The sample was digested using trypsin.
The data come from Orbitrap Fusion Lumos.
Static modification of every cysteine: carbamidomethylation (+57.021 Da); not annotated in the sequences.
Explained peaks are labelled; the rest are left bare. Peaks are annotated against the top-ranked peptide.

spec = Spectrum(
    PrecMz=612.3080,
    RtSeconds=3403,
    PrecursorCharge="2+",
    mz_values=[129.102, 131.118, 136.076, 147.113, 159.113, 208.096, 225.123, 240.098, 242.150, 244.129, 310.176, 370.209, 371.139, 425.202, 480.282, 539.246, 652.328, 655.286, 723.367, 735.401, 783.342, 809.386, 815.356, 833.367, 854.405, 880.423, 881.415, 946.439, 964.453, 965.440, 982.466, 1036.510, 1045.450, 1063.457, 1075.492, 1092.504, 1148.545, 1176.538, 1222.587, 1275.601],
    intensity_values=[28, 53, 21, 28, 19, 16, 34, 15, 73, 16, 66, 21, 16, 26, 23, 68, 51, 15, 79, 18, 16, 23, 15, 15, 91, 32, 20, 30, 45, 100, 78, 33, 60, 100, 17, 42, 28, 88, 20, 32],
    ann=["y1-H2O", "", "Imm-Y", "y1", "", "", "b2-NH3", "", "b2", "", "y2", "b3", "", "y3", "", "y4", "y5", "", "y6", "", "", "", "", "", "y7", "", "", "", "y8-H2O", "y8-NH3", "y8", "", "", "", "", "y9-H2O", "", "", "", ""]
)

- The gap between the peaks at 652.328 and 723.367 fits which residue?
  The gap amounts to 71.039; the matching residue is alanine (A) at residue mass 71.037.

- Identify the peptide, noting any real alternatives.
  LQQMALNDYK
Assignment confidence: confident

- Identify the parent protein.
  Cilia- and flagella-associated protein 58 central coiled coil domain-containing protein (g.34947, A0A1B6ES40, Cuerna arida), residues 487 to 496.